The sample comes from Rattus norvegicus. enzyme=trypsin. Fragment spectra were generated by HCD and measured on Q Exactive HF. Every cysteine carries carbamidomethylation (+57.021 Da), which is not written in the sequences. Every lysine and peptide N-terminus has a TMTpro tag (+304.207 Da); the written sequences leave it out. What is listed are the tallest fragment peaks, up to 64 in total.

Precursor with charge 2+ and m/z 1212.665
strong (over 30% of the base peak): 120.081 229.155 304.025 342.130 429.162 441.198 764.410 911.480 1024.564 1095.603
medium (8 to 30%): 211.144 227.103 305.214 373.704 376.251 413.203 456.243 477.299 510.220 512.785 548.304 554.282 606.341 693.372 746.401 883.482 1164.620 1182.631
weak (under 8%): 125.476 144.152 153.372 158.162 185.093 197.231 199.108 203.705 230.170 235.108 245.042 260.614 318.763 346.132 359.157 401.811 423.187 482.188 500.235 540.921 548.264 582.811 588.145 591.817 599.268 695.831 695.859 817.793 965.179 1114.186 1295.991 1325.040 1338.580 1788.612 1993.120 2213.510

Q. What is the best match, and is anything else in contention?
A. ATESAFIASPEDVLISFLPL
Match confidence: 99%

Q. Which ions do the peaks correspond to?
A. 120.081 is F immonium; 185.093 is internal SP; 199.108 is internal PE-CO; 211.144 is y2-H2O; 227.103 is internal PE; 229.155 is y2; 235.108 is internal SF; 305.214 is tag ion; 342.130 is internal PED; 376.251 is b1; 429.162 is internal SPED; 441.198 is internal PEDV; 477.299 is b2; 554.282 is internal PEDVL; 606.341 is b3; 693.372 is b4; 746.401 is b5-H2O; 764.410 is b5; 883.482 is a6; 911.480 is b6; 1024.564 is b7; 1095.603 is b8; 1164.620 is b9-H2O; 1182.631 is b9

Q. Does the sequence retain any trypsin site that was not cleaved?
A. Count: 0.

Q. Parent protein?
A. Long-chain-fatty-acid--CoA ligase 1 (Acsl1, P18163), residues 304 to 323.